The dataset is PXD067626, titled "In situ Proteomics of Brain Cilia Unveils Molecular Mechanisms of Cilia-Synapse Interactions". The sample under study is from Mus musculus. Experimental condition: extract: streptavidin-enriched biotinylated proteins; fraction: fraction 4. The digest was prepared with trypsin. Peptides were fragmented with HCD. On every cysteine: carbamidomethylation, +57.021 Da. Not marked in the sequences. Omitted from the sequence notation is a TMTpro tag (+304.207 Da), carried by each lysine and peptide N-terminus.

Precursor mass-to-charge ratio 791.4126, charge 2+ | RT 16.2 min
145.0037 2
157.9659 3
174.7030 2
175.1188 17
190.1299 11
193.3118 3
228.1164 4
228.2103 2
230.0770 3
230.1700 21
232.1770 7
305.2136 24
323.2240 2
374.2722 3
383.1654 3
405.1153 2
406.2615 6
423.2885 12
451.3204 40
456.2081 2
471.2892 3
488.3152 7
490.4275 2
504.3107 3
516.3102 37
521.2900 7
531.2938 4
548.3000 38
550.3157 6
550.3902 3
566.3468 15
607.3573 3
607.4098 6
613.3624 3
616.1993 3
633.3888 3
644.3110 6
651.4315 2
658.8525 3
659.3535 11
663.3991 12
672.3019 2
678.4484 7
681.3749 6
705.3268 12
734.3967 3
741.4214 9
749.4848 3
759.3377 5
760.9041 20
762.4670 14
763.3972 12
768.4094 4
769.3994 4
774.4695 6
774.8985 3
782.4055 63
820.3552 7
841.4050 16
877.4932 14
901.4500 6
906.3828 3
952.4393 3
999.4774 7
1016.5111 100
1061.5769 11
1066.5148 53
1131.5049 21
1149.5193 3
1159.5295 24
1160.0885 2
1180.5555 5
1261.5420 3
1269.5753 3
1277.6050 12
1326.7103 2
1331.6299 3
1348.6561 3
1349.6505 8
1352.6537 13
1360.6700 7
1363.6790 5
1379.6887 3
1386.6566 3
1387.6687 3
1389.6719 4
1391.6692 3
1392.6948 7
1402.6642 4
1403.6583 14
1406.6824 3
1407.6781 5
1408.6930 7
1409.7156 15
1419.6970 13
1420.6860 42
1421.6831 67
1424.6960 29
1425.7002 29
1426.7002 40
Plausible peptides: {"PNPQCDDK": "confident, 99%"}
Mods: only the fixed ones
Elemental formula: C54[13C]14H110N14[15N]4O22S
Calculated mass: 1580.8114 Da
Precursor error: -0.5 ppm
Share of listed intensity explained: 27%
Bond coverage: 7 of 7
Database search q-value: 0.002
Taxon: Mus musculus
Precursor neutral mass: 1580.811 Da
Order taken from the database: none
Peak identities:
m/z 305.2136: intact tag
m/z 374.2722: a1
m/z 451.3204: y1
m/z 488.3152: a2
m/z 516.3102: b2
m/z 566.3468: y2
m/z 613.3624: b3
m/z 616.1993: PQCDD internal
m/z 681.3749: y3
m/z 741.4214: b4
m/z 782.4055: p-H2O++
m/z 841.4050: y4
m/z 901.4500: b5
m/z 952.4393: y5-NH3
m/z 1066.5148: y6
m/z 1131.5049: b7
m/z 1180.5555: y7